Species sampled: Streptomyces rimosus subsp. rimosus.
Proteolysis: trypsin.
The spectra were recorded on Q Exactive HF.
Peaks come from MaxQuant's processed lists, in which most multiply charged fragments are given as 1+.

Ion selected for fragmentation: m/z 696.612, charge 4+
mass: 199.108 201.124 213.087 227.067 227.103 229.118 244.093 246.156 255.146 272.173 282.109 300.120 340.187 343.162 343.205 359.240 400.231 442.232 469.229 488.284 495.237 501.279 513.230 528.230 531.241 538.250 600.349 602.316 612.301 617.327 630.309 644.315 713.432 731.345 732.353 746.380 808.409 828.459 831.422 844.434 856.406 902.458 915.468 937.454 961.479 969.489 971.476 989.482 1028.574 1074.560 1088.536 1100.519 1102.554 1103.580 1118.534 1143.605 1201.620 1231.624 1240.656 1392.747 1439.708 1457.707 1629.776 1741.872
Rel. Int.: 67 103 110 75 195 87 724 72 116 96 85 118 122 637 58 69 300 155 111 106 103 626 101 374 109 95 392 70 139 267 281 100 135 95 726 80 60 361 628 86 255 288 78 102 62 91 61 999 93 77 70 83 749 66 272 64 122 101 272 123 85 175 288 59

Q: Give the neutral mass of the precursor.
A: 2782.419 Da, calculated as (m/z − 1.00728) × 4.

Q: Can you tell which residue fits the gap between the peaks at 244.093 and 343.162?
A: The residue mass of valine (V) is 99.068, which matches the gap of 99.069.

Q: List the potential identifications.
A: DQVVPPTVHVDGGEIPDSLDLVTGAPR
Probability correct: 99%

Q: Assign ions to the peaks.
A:
ion	m/z
b2+	244.093
b3+	343.162
y5+	501.279
y6+	600.349
PDSLD internal	528.230
y8+	828.459
y4+	400.231
y12+	1240.656
b4+	442.232
y7+	713.432
EIP internal	340.187
PDS internal	300.120
y2-NH3+	255.146
y2+	272.173
y10+	1028.574
b19-H2O++	969.489
PDS-H2O internal	282.109
y21++	1074.560
b2-NH3+	227.067
y11+	1143.605

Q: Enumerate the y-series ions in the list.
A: y2, y4, y5, y6, y7, y8, y10, y11, y12 and y21.

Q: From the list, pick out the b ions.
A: b2, b3 and b4.